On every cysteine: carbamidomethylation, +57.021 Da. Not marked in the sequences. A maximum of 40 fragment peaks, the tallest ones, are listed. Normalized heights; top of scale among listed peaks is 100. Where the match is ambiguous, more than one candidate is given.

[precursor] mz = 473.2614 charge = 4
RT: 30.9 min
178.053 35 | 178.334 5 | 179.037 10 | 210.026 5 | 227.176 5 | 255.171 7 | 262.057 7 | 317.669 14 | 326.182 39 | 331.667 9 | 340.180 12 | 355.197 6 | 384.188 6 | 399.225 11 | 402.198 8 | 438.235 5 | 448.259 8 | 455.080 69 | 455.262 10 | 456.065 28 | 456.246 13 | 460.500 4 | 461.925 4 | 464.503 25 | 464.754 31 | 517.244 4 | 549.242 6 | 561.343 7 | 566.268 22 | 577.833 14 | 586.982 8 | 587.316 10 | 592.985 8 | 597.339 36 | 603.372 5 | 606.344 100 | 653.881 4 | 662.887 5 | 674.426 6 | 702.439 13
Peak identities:
* 331.667 = b6-17^2+
* 340.180 = b6^2+
* 448.259 = y4
* 549.242 = b5-17
* 561.343 = y5
* 566.268 = b5
* 577.833 = y10^2+
* 592.985 = y16^3+
* 597.339 = y11-18^2+
* 606.344 = y11^2+
* 653.881 = y12-18^2+
* 662.887 = y12^2+
* 674.426 = y6
Proposed sequence: LNHSNIGTEHLLLGLMK
Assignment confidence: strong, 90%
Mods: none
Theoretical neutral mass: 1889.0193 Da
Precursor error: -1.5 ppm
Share of listed intensity explained: 38%
Bond coverage: 7 of 16
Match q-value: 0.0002
Protein: ATP-dependent Clp protease ATP-binding subunit ClpC (clpC, Q99W78)
Taxon: Staphylococcus aureus
Measured neutral mass: 1889.016 Da

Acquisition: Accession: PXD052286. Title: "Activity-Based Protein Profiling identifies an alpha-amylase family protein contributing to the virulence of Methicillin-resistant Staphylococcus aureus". Taxonomy: Staphylococcus aureus. The sample: strain: USA300 JE2; material: cells; medium: tryptic soy agar with 100 mM MgCl2; time: 24 h growth; extract: streptavidin enrichment of probe-labelled proteins. Enzyme: trypsin. These are CID spectra acquired on LTQ Orbitrap.